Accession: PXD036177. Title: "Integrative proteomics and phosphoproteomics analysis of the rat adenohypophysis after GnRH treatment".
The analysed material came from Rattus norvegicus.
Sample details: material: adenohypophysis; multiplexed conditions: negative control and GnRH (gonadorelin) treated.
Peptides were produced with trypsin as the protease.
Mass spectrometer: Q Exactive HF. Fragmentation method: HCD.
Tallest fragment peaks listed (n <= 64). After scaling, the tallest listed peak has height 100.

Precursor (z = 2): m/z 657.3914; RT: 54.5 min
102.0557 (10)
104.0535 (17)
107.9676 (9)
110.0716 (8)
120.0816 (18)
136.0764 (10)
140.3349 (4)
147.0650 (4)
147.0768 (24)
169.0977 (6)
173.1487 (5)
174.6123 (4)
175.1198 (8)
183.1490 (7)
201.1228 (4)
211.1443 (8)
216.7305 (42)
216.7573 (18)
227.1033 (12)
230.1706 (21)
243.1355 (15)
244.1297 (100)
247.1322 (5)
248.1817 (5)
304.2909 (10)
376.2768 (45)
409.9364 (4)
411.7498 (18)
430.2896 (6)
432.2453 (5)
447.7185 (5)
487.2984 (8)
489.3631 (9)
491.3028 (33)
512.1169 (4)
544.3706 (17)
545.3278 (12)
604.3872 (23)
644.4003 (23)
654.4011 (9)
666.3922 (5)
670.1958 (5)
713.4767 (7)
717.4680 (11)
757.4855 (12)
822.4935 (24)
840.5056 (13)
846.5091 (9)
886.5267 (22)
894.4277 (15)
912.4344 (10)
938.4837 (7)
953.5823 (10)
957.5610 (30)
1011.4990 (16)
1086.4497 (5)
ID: [TMT6plex]-MALVLEALPQ
ID confidence: 0.99
PTMs: a TMT 6/10/11-plex tag on the N-terminus; Molecular formula: C57[13C]4H105N12[15N]O16S; Share of listed intensity explained: 37%; Bonds covered: 9 of 9; Taxon: Rattus norvegicus
Marked peaks:
102.0557	immonium E
104.0535	immonium M
147.0768	y_1
227.1033	y_2-NH3
230.1706	intact tag
244.1297	y_2
432.2453	b_2
545.3278	b_3
644.4003	b_4
757.4855	b_5
886.5267	b_6
953.5823	y_9
957.5610	b_7